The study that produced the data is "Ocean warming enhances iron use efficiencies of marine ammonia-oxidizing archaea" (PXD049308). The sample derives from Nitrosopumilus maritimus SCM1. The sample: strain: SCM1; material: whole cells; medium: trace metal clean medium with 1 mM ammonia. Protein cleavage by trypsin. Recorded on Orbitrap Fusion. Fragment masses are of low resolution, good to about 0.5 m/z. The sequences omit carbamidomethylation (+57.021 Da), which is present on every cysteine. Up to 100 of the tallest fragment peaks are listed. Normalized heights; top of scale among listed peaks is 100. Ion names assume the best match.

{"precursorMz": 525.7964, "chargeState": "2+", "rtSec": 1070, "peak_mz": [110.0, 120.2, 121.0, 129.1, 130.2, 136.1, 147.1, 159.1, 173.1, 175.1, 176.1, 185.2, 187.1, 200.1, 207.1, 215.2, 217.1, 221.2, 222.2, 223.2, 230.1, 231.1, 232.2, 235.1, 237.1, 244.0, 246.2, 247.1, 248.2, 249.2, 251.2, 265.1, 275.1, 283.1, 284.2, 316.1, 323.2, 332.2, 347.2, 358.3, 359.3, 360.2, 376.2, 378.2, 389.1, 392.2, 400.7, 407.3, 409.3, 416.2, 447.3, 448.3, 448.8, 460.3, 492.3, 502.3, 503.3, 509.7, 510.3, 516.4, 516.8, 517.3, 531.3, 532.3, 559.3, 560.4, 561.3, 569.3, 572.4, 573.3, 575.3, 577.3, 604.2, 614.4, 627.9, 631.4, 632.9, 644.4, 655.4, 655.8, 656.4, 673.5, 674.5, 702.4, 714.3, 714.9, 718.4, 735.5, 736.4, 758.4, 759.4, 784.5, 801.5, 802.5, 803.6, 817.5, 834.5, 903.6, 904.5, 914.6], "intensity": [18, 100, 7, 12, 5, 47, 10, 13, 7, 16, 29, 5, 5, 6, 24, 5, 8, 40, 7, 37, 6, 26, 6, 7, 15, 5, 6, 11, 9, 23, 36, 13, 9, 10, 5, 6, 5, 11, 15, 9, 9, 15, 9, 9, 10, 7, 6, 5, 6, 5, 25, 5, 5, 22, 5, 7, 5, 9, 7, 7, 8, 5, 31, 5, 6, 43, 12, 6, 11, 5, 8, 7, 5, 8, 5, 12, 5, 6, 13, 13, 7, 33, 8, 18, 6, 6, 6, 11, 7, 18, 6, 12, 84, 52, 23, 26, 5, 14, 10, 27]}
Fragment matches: {"y1+": 147.1, "y2+": 248.2, "y3+": 376.2, "y4+": 447.3, "y5+": 560.4, "y6+": 673.5, "y7+": 802.5, "y8+": 903.6, "b2+": 249.2, "b3+": 378.2, "y1-H2O+": 129.1, "y3-H2O+": 358.3, "y3-NH3+": 359.3, "y7-H2O+": 784.5, "b3-H2O+": 360.2, "a2+": 221.2, "b2-H2O+ or y2-NH3+": 231.1, "y4+ isotope": 448.3, "y5+ isotope": 561.3, "y6+ isotope": 674.5}
Peptide: FTEILAQTK, 0.99
Elemental formula: C48H79N11O15; Precursor mass error: +2.4 ppm; Intensity explained: 27%; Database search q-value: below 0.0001; Measured neutral mass: 1049.578 Da